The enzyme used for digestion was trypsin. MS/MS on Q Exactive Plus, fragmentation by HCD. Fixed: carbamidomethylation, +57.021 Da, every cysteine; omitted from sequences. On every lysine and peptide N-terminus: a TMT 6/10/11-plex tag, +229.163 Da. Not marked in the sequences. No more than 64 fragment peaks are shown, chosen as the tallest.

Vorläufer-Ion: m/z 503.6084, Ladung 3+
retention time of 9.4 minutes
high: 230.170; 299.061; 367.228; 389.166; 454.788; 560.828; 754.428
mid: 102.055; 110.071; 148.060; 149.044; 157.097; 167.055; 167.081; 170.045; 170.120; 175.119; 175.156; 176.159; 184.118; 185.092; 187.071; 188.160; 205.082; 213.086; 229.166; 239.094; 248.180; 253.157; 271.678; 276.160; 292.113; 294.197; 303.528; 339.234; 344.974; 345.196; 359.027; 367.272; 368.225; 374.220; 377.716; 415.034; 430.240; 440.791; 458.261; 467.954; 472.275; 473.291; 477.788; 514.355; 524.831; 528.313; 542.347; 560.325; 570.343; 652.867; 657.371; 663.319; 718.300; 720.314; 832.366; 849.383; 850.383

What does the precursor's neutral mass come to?
Computed: 1507.803 Da. Method: (m/z − 1.00728) × 3.

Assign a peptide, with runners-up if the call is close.
HPSKPDPSGE
Probability correct: 0.99
Lower-ranked matches: none

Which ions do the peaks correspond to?
imm. E at 102.055 | imm. H at 110.071 | y1 at 148.060 | b1++ at 184.118 | y2-H2O at 187.071 | y2 at 205.082 | whole tag at 230.170 | b3++ at 276.160 | y3 at 292.113 | a1 at 339.234 | b1 at 367.228 | y4 at 389.166 | b4++ at 454.788 | int PSK at 542.347 | b6++ at 560.828 | int KPD at 570.343 | b8++ at 652.867 | int SKPD at 657.371 | int PSKPD at 754.428

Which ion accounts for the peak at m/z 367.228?
The identity of the m/z 367.228 peak is b1: the first residue (H), charge 1+.